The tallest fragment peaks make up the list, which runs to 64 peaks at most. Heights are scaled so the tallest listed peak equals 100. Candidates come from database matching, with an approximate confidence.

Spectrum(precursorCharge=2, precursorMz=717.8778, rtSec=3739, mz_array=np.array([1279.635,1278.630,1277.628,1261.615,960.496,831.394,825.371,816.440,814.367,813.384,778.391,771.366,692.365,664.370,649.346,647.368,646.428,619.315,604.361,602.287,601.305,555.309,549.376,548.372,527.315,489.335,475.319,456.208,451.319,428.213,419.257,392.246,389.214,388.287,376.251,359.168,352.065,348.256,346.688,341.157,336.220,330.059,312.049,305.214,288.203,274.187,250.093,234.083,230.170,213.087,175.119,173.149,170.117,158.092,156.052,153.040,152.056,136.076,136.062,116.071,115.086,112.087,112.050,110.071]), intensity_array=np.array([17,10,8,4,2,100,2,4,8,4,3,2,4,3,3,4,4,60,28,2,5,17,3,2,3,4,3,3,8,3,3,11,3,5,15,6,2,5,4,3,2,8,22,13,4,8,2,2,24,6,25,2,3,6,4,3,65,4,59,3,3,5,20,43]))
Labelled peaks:
y(1) +R: 175.119
y(6): 619.315
y(8) +PD: 831.394
b(1) +(+304.21)-A: 376.251
b(2) +L: 489.335
b(3) +D: 604.361
b(5) +PD: 816.440
b(7) +SG: 960.496
y(1)-NH3: 158.092
y(3)-NH3: 359.168
y(6)-H2O: 601.305
y(6)-NH3: 602.287
y(8)-H2O: 813.384
y(8)-NH3: 814.367
a(1): 348.256
int. PDSGV: 456.208
imm R-NH3: 112.087
whole tag: 305.214
Candidates:
* (+304.21)-ALDPDSGVNSR, probability 99%
PTMs: a TMTpro tag on the N-terminus; Chemical formula: C53[13C]7H100N16[15N]2O22; Bonds covered: 6 of 10; Protein match: Protocadherin-16 (DCHS1, Q96JQ0); Species: Homo sapiens; Order not fixed by the main ion series: P4-D5, S6-G7, V8-S10

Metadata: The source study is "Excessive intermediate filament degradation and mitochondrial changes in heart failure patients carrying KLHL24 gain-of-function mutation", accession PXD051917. The sample was obtained from Homo sapiens. Digestion enzyme: trypsin. Instrument: Orbitrap Exploris 480 (fragmentation by HCD).